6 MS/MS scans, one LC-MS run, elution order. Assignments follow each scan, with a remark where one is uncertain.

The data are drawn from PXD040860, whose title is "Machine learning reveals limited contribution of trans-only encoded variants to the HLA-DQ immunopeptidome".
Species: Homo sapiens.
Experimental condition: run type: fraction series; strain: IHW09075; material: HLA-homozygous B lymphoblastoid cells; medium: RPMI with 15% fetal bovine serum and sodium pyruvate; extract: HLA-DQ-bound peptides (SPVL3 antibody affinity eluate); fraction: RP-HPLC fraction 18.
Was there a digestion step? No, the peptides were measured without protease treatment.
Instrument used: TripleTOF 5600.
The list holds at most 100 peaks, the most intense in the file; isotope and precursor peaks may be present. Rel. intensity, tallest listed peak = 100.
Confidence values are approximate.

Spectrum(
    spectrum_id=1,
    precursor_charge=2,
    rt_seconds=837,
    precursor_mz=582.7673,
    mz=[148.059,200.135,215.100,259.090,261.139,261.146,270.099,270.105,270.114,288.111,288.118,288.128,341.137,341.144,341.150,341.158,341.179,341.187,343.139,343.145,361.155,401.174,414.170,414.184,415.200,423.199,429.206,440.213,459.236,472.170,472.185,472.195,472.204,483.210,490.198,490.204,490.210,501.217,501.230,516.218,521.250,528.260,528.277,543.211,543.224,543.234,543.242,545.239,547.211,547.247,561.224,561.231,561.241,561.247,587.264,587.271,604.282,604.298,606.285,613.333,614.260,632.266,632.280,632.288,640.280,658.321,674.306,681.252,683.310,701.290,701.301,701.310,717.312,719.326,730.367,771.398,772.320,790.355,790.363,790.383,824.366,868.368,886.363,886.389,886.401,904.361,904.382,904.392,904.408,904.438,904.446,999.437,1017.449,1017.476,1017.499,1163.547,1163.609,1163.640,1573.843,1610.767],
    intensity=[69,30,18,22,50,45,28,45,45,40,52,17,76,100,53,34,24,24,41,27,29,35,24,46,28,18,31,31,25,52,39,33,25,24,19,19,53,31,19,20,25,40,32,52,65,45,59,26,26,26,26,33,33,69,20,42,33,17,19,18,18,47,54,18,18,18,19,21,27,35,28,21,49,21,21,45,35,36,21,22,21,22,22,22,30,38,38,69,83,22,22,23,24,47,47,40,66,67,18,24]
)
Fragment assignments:
m/z 148.059: y1 +E
m/z 261.146: y2 +I
m/z 604.298: y6
m/z 288.118: b3 +ESA
m/z 490.198: b5 +AM
m/z 561.231: b6 +A
m/z 632.266: b7 +A
m/z 719.326: b8 +S
m/z 790.355: b9 +A
m/z 904.382: b10 +N
m/z 1017.476: b11 +I
m/z 429.206: y4-NH3
m/z 516.218: y5-NH3
m/z 587.264: y6-NH3
m/z 658.321: y7-NH3
m/z 270.105: b3-H2O
m/z 341.144: b4-H2O
m/z 472.185: b5-H2O
m/z 543.224: b6-H2O
m/z 614.260: b7-H2O
m/z 701.290: b8-H2O
m/z 772.320: b9-H2O
m/z 886.363: b10-H2O
m/z 999.437: b11-H2O
m/z 604.282: a7
m/z 361.155: internal SAAM
Call: ESAAMAASANIE
Assignment confidence: near certain
Other possibilities: none
Modifications: none | Chemical formula: C46H77N13O20S | Explained intensity: 28% | From protein: Porimin (TMEM123, Q8N131) | Observed mass: 1163.520 Da | Order taken from the database: E1-A3, A4-M5

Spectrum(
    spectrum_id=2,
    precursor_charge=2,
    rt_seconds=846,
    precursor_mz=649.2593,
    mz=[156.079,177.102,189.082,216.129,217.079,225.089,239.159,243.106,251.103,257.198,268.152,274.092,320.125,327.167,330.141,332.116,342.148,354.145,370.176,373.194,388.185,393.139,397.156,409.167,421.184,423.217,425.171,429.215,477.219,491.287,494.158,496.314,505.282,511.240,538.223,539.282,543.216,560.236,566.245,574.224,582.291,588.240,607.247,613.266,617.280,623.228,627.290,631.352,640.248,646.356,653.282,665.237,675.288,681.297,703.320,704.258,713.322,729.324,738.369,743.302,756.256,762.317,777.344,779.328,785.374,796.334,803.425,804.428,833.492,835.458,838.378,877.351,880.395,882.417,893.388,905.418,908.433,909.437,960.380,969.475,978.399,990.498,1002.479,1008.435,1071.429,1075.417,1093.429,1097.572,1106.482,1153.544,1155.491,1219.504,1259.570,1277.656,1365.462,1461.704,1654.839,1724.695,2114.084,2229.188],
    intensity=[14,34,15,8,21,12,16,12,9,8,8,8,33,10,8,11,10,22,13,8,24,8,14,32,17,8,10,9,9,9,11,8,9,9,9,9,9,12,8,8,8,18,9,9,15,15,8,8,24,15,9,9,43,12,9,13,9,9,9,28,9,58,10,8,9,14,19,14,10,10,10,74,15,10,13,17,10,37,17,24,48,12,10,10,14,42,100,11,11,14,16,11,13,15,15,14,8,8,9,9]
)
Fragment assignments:
m/z 156.079: y1 +H
m/z 243.106: y2 +S
m/z 588.240: y5 +CLE
m/z 675.288: y6 +S
m/z 762.317: y7 +S
m/z 877.351: y8 +D
m/z 978.399: y9 +T
m/z 1093.429: y10 +D
m/z 320.125: b3 +GFD
m/z 421.184: b4 +T
m/z 623.228: b6 +DS
m/z 354.145: y3-H2O
m/z 960.380: y9-H2O
m/z 1075.417: y10-H2O
m/z 538.223: y10-H2O++
m/z 177.102: a2
m/z 640.248: parent-H2O++
m/z 332.116: internal DTD
Call: GFDTDSSCLESH
Assignment confidence: near certain
Other possibilities: none
Modifications: none | Chemical formula: C52H76N14O23S | Explained intensity: 38% | From protein: Interferon gamma receptor 1 (IFNGR1, P15260) | Observed mass: 1296.504 Da | Order taken from the database: G1-F2, C8-E10

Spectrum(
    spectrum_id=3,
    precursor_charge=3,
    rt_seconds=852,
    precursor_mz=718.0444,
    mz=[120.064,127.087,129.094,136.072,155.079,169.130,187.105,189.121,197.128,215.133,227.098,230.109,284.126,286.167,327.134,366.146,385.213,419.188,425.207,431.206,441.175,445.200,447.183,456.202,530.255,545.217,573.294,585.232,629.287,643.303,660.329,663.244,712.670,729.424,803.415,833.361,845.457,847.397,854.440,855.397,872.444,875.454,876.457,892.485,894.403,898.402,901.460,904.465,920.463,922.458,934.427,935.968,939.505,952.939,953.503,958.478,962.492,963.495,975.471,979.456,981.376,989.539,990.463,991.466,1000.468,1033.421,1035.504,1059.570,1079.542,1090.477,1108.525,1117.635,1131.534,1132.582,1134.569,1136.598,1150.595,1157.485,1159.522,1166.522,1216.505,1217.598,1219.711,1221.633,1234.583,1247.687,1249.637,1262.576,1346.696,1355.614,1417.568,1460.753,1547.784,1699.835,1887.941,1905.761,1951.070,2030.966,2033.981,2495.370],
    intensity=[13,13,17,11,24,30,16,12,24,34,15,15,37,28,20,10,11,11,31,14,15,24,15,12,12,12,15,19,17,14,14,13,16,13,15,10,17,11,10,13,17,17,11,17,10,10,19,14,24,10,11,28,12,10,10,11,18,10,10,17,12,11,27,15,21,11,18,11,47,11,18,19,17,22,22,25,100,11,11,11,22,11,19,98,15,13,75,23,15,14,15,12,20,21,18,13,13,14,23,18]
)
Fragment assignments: none
Call: no reliable match
Observed mass: 2151.111 Da

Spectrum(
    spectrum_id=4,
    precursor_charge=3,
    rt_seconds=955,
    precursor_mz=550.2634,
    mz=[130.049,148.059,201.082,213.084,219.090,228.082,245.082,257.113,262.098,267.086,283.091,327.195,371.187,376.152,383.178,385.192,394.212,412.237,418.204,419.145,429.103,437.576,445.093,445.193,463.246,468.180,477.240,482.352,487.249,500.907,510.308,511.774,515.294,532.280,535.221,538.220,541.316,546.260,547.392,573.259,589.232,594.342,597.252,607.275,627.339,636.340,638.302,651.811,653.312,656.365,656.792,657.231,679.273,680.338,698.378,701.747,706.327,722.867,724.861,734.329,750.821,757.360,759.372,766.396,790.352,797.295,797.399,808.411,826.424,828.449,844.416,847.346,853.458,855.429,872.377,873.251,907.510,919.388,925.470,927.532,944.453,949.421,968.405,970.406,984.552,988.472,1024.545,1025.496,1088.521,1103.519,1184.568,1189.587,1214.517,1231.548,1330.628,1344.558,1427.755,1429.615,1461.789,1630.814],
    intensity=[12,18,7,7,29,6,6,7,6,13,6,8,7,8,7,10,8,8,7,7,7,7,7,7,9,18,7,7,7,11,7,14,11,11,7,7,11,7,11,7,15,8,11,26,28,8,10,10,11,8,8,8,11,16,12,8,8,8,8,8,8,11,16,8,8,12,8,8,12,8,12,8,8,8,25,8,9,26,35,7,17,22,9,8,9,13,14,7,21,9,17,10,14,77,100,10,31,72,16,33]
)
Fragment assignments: none
Call: unidentified
Observed mass: 1647.768 Da

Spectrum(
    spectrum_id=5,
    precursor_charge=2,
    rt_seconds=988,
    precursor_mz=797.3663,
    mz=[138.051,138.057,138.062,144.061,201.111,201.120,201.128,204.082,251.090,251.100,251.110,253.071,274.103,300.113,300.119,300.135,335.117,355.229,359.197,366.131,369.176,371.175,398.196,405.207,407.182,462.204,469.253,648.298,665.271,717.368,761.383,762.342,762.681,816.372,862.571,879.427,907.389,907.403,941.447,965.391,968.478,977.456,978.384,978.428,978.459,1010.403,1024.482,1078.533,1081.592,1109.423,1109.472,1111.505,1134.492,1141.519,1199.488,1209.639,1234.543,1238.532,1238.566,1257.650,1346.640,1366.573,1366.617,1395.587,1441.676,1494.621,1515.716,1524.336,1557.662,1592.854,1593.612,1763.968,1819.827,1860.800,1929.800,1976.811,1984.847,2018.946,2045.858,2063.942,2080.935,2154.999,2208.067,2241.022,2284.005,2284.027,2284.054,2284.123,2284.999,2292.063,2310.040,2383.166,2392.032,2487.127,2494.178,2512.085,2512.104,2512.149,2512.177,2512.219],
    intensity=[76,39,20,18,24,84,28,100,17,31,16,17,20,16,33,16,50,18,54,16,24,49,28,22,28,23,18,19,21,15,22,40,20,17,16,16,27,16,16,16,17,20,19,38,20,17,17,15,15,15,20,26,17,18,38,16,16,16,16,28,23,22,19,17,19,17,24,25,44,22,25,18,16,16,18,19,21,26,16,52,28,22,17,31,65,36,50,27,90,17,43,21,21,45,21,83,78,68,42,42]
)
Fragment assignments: none
Call: unassigned
Observed mass: 1592.718 Da

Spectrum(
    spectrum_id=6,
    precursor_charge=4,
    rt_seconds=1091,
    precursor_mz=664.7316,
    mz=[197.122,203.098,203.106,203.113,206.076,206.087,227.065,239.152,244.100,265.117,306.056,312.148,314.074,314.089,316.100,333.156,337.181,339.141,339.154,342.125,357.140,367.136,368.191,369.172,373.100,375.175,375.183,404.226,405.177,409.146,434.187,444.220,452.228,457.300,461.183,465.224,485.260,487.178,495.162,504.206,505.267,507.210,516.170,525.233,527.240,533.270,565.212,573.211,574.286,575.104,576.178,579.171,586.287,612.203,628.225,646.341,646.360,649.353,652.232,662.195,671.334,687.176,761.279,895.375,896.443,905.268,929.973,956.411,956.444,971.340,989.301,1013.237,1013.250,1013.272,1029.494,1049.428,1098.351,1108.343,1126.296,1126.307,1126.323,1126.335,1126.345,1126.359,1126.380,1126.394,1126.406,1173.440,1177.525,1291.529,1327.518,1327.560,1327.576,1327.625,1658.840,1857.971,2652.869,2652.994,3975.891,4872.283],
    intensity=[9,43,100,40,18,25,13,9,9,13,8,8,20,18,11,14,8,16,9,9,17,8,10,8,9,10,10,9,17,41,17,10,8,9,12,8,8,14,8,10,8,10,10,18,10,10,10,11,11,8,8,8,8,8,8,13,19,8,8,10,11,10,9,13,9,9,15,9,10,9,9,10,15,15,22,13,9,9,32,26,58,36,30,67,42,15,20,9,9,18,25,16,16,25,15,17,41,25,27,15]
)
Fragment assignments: none
Call: unknown
Observed mass: 2654.897 Da